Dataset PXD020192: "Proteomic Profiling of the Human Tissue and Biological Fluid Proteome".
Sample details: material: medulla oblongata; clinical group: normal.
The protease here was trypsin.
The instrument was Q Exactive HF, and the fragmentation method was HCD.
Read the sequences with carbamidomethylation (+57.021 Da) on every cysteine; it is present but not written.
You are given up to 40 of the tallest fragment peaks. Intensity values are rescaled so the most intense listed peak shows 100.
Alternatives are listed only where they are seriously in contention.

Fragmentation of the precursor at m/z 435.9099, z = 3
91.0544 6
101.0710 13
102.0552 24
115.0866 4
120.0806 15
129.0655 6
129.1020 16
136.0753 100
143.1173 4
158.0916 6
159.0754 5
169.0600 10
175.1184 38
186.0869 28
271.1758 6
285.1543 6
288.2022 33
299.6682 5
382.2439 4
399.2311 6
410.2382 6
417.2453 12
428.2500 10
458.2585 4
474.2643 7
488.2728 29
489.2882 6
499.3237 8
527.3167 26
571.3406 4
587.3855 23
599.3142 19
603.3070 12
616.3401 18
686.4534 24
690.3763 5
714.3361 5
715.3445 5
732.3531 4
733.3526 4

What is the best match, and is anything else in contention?
KLADVYQAELR
Confidence in the match: 0.99

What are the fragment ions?
Imm-Q	101.0710
Imm-E	102.0552
Imm-Y	136.0753
y(1)-NH3	158.0916
y(1)	175.1184
y(2)-NH3	271.1758
y(2)	288.2022
y(5)-H2O^2+	299.6682
y(3)-H2O	399.2311
b(4)-H2O	410.2382
y(3)	417.2453
b(4)	428.2500
a(5)	499.3237
b(5)	527.3167
y(5)-NH3	599.3142
y(5)	616.3401
b(6)	690.3763

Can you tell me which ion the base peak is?
The peak at m/z 136.0753 comes from Imm-Y, that is, the immonium ion of tyrosine.

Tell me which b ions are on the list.
b4, b5 and b6.

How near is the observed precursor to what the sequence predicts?
That is an error of -0.7 ppm, since the calculated m/z is 435.9102.

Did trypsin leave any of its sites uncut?
Yes: after K1 (1 in all).